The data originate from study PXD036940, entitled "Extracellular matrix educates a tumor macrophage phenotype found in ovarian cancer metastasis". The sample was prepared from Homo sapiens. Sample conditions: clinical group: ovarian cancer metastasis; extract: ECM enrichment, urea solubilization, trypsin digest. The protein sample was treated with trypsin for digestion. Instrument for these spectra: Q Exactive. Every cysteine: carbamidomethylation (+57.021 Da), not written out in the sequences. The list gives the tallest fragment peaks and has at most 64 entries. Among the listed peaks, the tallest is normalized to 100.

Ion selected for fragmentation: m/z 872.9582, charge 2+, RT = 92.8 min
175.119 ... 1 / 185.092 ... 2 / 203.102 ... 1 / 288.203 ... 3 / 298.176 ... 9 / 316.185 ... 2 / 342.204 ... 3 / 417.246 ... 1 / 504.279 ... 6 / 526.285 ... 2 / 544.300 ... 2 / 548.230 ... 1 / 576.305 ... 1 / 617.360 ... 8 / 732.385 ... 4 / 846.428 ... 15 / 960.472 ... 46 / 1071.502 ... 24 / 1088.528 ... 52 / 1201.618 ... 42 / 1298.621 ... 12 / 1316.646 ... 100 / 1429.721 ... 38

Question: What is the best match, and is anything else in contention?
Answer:
#1 TTLLDLQNNDISELR, 0.99

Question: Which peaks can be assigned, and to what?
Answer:
* 175.119 = y1 +R
* 288.203 = y2 +L
* 417.246 = y3 +E
* 504.279 = y4 +S
* 617.360 = y5 +I
* 732.385 = y6 +D
* 846.428 = y7 +N
* 960.472 = y8 +N
* 1088.528 = y9 +Q
* 1201.618 = y10 +L
* 1316.646 = y11 +D
* 1429.721 = y12 +L
* 203.102 = b2 +TT
* 316.185 = b3 +L
* 544.300 = b5 +LD
* 1071.502 = y9-NH3
* 1298.621 = y11-H2O
* 185.092 = b2-H2O
* 298.176 = b3-H2O
* 526.285 = b5-H2O
* 342.204 = internal-LLD

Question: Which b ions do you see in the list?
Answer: b2, b3 and b5.